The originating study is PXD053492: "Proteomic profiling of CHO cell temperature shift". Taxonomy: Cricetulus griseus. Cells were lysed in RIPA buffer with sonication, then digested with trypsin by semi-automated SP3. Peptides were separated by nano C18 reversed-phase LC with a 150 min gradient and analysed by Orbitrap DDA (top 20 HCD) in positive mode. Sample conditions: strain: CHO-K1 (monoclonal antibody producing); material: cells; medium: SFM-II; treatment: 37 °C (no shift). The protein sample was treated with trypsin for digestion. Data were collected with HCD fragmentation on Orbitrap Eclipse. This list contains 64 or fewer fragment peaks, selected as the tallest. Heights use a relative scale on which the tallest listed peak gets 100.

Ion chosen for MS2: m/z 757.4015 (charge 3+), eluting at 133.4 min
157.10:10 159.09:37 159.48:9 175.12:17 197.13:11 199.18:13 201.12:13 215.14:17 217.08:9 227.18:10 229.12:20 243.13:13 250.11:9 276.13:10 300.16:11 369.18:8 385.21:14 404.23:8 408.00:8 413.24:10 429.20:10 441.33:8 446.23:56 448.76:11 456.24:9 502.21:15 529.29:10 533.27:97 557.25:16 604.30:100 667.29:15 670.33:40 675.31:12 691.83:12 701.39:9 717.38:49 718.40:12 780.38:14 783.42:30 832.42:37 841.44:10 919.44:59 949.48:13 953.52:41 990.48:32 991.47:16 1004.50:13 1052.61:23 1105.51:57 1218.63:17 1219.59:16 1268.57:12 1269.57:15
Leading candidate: LEQADIILGVLDASDLASPSSR
Assignment confidence: 0.99
Modified residues: none
Elemental formula: C97H164N26O36
Error: +1.1 ppm
Intensity explained: 69%
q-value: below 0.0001
Order not fixed by the main ion series: L1-E2, Q3-D5, L8-G9, P19-S21
Ion assignments:
157.10 GV internal
175.12 y1
199.18 II-CO internal
201.12 DI-CO internal
215.14 a2
227.18 II internal
229.12 DI internal
243.13 b2
300.16 ADI internal
385.21 GVLD internal
413.24 ADII internal
429.20 y4-NH3
446.23 y4
533.27 y5
557.25 b5
604.30 y6
670.33 b6
717.38 y7
783.42 b7
832.42 y8
919.44 y9
953.52 b9
990.48 y10
1052.61 b10
1105.51 y11